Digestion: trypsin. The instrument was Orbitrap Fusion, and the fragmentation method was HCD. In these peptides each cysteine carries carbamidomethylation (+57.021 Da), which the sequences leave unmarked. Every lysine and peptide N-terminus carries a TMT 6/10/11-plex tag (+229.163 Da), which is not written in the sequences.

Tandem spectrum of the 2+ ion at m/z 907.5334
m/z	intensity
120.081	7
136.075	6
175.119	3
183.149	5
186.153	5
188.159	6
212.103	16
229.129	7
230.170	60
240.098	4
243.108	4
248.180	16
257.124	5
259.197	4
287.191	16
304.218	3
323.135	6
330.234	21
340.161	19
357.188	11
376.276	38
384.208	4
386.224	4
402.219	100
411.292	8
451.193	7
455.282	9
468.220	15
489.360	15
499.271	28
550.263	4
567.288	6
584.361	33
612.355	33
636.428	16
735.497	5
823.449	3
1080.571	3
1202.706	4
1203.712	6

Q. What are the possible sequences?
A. GDPIPNQQVFIK
Probability: 99%

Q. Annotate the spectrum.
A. 376.276 (y(1)); 489.360 (y(2)); 636.428 (y(3)); 735.497 (y(4)); 1202.706 (y(8)); 287.191 (b(1)); 402.219 (b(2)); 499.271 (b(3)); 612.355 (b(4)); 823.449 (b(6)); 384.208 (b(2)-H2O); 259.197 (a(1)); 584.361 (a(4)); 212.103 (internal PN); 229.129 (internal QQ-CO); 243.108 (internal NQ); 257.124 (internal QQ); 340.161 (internal PNQ); 468.220 (internal PNQQ); 567.288 (internal PNQQV); 120.081 (immonium F); 230.170 (whole tag); 1203.712 (y(8) isotope)

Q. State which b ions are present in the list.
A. b1, b2, b3, b4 and b6.

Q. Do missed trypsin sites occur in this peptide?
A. No site was missed.

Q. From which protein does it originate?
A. C3 and PZP-like, alpha-2-macroglobulin domain containing 8 (Mug6, A0A8I6AG69), residues 367 to 378.